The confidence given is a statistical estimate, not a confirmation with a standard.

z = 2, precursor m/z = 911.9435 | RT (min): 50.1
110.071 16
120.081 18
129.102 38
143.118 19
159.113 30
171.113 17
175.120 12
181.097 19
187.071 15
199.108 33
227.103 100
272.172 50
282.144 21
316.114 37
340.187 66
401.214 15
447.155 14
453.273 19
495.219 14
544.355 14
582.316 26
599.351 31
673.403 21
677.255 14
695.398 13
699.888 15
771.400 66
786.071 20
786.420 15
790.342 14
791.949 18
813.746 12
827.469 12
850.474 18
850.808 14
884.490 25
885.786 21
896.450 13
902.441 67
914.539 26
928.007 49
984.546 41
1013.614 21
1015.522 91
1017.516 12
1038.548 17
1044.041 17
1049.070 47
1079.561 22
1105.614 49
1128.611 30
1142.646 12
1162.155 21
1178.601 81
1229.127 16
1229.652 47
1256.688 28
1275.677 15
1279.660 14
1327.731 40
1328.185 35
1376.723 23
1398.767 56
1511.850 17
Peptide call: ADEMFTILMGDVVEPR [99%]
Precursor error: +4.6 ppm
Intensity explained: 30%
Backbone bonds with an ion: 12 of 15
Protein's organism: Akkermansia muciniphila
Measured neutral mass: 1821.872 Da
Stretches of unproven order: A1-D2, G10-D11
Fragment annotation: 175.12 = y1; 272.17 = y2; 401.21 = y3; 599.35 = y5; 771.40 = y7; 902.44 = y8; 1015.52 = y9; 1128.61 = y10; 1229.65 = y11; 1376.72 = y12; 187.07 = b2; 316.11 = b3; 447.16 = b4; 677.26 = b6-H2O; 790.34 = b7-H2O; 120.08 = F immonium
Apparently also in the isolation window: SVPEILELSNAAIAANEVQIEKQLR [z=3] - 544.36 = y4; 673.40 = y5; 914.54 = y7; 1013.61 = y8; 1142.65 = y9; 1256.69 = y10; 1327.73 = y11; 1398.77 = y12; 1511.85 = y13

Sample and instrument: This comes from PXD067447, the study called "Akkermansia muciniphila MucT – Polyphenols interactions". The sample was prepared from Akkermansia muciniphila ATCC BAA-835. Recorded for this sample: strain: MucT (ATCC BAA-835); material: cells; medium: basal medium; treatment: vehicle control; time: 12 h. Proteolysis: trypsin. Spectra were acquired by HCD fragmentation; the instrument was Orbitrap Exploris 480.